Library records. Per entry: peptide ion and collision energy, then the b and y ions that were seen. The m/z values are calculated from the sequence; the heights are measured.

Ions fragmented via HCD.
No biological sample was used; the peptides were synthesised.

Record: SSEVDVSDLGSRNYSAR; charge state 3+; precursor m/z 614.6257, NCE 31
175.071[100] = b2
175.119[77] = y1
246.156[13] = y2
304.114[144] = b3
403.182[29] = b4
455.728[45] = y8^2
512.270[297] = y9^2
518.209[14] = b5
569.784[78] = y10^2
613.300[462] = y11^2
662.834[401] = y12^2
720.347[1000] = y13^2
769.882[593] = y14^2
834.403[312] = y15^2
877.919[40] = y16^2

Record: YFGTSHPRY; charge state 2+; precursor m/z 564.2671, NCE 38
182.081[10] = y1
286.651[39] = y4^2
311.139[90] = b2
330.167[35] = y5^2
338.182[29] = y2
368.160[33] = b3
380.690[34] = y6^2
409.201[73] = y7^2
435.235[437] = y3
473.730[34] = b8^2
482.735[70] = y8^2
572.294[149] = y4
659.326[225] = y5
693.299[6] = b6
760.374[133] = y6
817.395[1000] = y7
946.453[25] = b8
964.464[270] = y8

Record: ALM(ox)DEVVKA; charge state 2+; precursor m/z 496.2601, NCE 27
185.128[312] = b2
218.150[395] = y2
317.218[104] = y3
332.164[57] = b3
404.199[267] = y7^2
416.287[63] = y4
447.191[35] = b4
451.736[20] = b8^2
460.742[299] = y8^2
545.329[69] = y5
576.233[75] = b5
660.356[328] = y6
675.302[166] = b6
774.370[98] = b7
807.392[1000] = y7
920.476[33] = y8

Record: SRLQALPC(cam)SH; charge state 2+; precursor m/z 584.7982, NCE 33
156.077[853] = y1
243.109[472] = y2
244.140[50] = b2
278.664[15] = b5^2
335.206[37] = b6^2
383.732[25] = b7^2
403.139[125] = y3
485.283[71] = b4
500.192[708] = y4
556.320[293] = b5
613.276[58] = y5
669.404[1000] = b6
684.313[51] = y6
766.457[48] = b7
925.456[41] = y8
926.488[282] = b8
1013.520[375] = b9